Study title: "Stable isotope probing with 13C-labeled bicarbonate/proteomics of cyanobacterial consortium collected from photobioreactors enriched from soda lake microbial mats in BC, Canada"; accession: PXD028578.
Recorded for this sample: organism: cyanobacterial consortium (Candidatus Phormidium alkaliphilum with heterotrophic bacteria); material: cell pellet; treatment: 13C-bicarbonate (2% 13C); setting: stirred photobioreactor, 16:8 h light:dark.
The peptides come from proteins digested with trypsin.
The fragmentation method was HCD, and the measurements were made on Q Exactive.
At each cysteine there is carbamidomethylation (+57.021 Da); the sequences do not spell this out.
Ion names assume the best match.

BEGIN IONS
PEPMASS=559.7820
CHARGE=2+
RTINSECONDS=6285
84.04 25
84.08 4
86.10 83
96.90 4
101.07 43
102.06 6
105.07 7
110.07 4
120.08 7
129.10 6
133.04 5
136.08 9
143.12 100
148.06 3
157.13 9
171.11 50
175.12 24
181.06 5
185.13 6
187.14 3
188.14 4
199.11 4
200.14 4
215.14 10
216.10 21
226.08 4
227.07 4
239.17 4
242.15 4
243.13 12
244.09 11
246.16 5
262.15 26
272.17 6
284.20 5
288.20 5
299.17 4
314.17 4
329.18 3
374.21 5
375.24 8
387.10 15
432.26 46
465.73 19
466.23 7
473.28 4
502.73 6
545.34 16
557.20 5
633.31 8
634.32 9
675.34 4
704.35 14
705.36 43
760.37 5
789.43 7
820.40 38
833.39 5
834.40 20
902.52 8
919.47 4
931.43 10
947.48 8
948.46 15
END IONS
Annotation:
mz,ion
143.12,a2
86.10,immonium L/I
171.11,b2
432.26,y4
705.36,y6
101.07,immonium Q
820.40,y7
262.15,y2
84.04,immonium Q-NH3
175.12,y1
216.10,QD-CO internal
465.73,y8-H2O++
545.34,y5
948.46,y8
244.09,QD internal
931.43,y8-NH3
375.24,y3
557.20,b5-NH3
133.04,immonium C(cam)
242.15,LQ internal
299.17,b3
Interpretation: GLQDCLGISR (confidence 0.90)
Mass error: -5.0 ppm; Share of listed intensity explained: 68%; Backbone bonds with an ion: 8 of 9; Order not fixed by the main ion series: G1-L2
Apparently also in the isolation window: VALEACVQAR (2+, m/z 558.79): y2 246.16, b3 284.20, y3 374.21, y4 473.28, y5 633.31, y6 704.35, y7 833.39